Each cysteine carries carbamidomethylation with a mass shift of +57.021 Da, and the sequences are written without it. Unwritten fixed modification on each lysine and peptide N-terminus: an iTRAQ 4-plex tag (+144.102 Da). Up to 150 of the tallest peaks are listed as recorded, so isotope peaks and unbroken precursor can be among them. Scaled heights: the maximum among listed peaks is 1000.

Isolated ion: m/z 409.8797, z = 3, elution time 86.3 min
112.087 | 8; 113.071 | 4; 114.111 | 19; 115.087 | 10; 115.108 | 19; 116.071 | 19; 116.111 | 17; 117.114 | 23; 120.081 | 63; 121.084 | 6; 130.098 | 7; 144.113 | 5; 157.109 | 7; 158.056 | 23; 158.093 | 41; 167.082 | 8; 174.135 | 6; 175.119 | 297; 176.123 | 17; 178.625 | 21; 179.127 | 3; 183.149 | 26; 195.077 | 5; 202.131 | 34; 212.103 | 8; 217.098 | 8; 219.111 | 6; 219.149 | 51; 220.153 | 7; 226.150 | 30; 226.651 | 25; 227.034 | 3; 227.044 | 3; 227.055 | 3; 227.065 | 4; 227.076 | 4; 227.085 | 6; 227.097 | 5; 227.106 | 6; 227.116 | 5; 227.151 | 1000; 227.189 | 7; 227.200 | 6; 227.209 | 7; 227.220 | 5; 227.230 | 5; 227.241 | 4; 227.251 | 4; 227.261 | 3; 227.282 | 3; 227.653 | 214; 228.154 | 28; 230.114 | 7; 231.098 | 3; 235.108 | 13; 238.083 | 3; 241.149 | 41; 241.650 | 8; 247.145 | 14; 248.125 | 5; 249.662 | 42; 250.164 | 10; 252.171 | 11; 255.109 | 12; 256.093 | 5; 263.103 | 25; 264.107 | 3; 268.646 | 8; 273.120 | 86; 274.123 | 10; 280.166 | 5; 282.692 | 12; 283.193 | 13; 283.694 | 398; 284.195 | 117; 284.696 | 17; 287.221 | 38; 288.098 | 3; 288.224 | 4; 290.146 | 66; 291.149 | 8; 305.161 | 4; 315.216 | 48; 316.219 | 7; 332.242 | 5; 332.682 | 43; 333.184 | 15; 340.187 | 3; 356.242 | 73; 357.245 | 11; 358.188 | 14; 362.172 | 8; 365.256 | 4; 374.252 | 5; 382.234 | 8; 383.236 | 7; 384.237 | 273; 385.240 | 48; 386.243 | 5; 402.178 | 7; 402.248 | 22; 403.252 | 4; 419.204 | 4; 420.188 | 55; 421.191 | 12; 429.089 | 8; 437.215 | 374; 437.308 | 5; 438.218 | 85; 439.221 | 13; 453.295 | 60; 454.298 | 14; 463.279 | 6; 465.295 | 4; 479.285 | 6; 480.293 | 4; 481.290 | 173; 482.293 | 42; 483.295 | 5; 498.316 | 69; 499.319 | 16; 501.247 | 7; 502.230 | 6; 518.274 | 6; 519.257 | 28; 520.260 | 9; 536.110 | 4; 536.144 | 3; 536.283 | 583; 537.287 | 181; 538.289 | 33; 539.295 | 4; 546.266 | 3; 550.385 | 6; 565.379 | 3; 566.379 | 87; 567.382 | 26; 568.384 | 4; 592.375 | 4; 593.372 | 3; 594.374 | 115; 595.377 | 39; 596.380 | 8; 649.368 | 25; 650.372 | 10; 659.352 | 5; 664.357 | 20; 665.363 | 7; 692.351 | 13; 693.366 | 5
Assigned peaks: [(175.12, "y1 +R"), (290.15, "y2 +D"), (437.22, "y3 +F"), (219.11, "y3²⁺"), (536.28, "y4 +V"), (268.65, "y4²⁺"), (649.37, "y5 +I"), (202.13, "b1 +G"), (315.22, "b2 +I"), (692.35, "b5 +S[+79.9663]PI"), (157.11, "y1-H2O"), (158.09, "y1-NH3"), (273.12, "y2-NH3"), (419.20, "y3-H2O"), (420.19, "y3-NH3"), (518.27, "y4-H2O"), (519.26, "y4-NH3"), (384.24, "b3-H3PO4"), (481.29, "b4-H3PO4"), (594.37, "b5-H3PO4"), (174.14, "a1"), (287.22, "a2"), (664.36, "a5"), (219.15, "internal VF-CO"), (235.11, "internal FD-CO"), (247.15, "internal VF"), (263.10, "internal FD"), (362.17, "internal VFD"), (112.09, "immonium R-NH3"), (120.08, "immonium F"), (114.11, "reporter ion"), (115.11, "reporter ion"), (116.11, "reporter ion"), (117.11, "reporter ion"), (121.08, "immonium F isotope"), (176.12, "y1 isotope"), (220.15, "internal VF-CO isotope"), (264.11, "internal FD isotope"), (274.12, "y2-NH3 isotope"), (288.22, "a2 isotope"), (291.15, "y2 isotope"), (316.22, "b2 isotope"), (385.24, "b3-H3PO4 isotope"), (386.24, "b3-H3PO4 2nd isotope"), (421.19, "y3-NH3 isotope"), (438.22, "y3 isotope"), (439.22, "y3 2nd isotope"), (482.29, "b4-H3PO4 isotope"), (483.30, "b4-H3PO4 2nd isotope"), (520.26, "y4-NH3 isotope"), (537.29, "y4 isotope"), (538.29, "y4 2nd isotope"), (539.30, "y4 3rd isotope"), (595.38, "b5-H3PO4 isotope"), (596.38, "b5-H3PO4 2nd isotope"), (650.37, "y5 isotope"), (665.36, "a5 isotope"), (693.37, "b5 isotope")]
Candidate peptides:
#1 GIS[+79.9663]PIVFDR (confidence 99%)
Monoisotopic mass: 1226.6182 Da
Intensity explained: 53%
Protein's organism: Homo sapiens
Measured neutral mass: 1226.617 Da

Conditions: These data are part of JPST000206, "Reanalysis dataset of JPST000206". The sample was prepared from Homo sapiens. Recorded for this sample: strain: HCT116; material: cells; extract: IMAC phosphopeptide enrichment; itraq mix: metastatic clone (116, 117) and non-metastatic parent clone (114, 115). Proteins were digested with trypsin. Recorded on LTQ Orbitrap Velos.